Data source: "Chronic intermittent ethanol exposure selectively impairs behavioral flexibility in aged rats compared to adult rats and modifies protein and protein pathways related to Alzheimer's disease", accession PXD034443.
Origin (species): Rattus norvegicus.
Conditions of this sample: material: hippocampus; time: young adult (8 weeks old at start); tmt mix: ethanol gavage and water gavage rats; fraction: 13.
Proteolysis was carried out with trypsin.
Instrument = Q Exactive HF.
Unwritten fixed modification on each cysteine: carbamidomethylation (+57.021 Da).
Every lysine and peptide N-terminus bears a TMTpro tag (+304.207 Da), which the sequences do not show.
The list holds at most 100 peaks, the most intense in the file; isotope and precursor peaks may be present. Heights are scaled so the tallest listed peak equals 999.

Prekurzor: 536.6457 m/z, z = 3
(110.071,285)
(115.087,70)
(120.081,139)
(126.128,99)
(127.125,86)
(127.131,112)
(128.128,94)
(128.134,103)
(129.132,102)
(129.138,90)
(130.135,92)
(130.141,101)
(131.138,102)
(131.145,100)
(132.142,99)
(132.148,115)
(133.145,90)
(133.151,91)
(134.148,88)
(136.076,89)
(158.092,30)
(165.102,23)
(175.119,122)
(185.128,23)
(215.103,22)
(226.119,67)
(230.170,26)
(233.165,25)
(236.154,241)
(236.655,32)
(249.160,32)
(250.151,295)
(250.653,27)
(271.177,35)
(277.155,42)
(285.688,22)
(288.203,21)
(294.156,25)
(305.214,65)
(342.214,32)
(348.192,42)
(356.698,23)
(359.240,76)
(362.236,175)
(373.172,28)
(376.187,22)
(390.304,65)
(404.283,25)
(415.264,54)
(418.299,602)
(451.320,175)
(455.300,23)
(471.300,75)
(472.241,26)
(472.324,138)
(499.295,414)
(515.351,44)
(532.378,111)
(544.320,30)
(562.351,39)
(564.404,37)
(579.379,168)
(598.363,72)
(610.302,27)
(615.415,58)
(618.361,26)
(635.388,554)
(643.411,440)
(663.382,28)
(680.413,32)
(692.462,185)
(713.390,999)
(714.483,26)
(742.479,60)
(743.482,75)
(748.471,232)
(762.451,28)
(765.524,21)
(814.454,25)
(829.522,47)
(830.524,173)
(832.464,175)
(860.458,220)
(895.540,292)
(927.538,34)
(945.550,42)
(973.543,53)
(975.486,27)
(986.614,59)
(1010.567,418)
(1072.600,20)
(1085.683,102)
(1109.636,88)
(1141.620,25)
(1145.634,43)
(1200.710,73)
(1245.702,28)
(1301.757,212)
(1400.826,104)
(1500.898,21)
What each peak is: y1 (175.119) | y2 (288.203) | y3 (359.240) | y4 (472.324) | y5 (635.388) | y6 (748.471) | y7 (895.540) | y8 (1010.567) | y9 (1109.636) | b1 (362.236) | b2 (499.295) | b2^2+ (250.151) | b3 (598.363) | b4 (713.390) | b5 (860.458) | b6 (973.543) | y1-17 (158.092) | y2-17 (271.177) | y3-17 (342.214) | y4-17 (455.300) | y5-17 (618.361) | b4-18^2+ (348.192) | a2 (471.300) | a5 (832.464) | a6 (945.550) | int(LA) (185.128) | int(VD) (215.103) | int(IY-28) (249.160) | int(IY) (277.155) | int(DFI) (376.187) | imm. H (110.071) | imm. F (120.081) | imm. Y (136.076) | cleaved tag (305.214) | tag reporter (126.128) | tag reporter (127.125) | tag reporter (127.131) | tag reporter (128.128) | tag reporter (128.134) | tag reporter (129.132) | tag reporter (129.138) | tag reporter (130.135) | tag reporter (130.141) | tag reporter (131.138) | tag reporter (131.145) | tag reporter (132.142) | tag reporter (132.148) | tag reporter (133.145) | tag reporter (133.151) | tag reporter (134.148) | b2^2+ 13C (250.653)
Ranking:
- GHVDFIYLALR	99%
Modified residues: only the fixed ones | Elemental formula: C70[13C]7H119N17[15N]2O18 | Calculated mass: 1606.9156 Da | Precursor mass error: -0.2 ppm | From protein: Evolutionarily conserved signaling intermediate in Toll pathway, mitochondrial (Ecsit, Q5XIC2) | Residues: 104-114 | Organism: Rattus norvegicus | Neutral mass: 1606.915 Da | Stretches of unproven order: none
Probable co-eluting peptide: LPQVVTDVGVHLQK, 4+, precursor 536.08. Ions: y1 (451.320) | b2 (515.351) | y2 (579.379) | b3 (643.411) | y3 (692.462) | b4 (742.479) | y4 (829.522)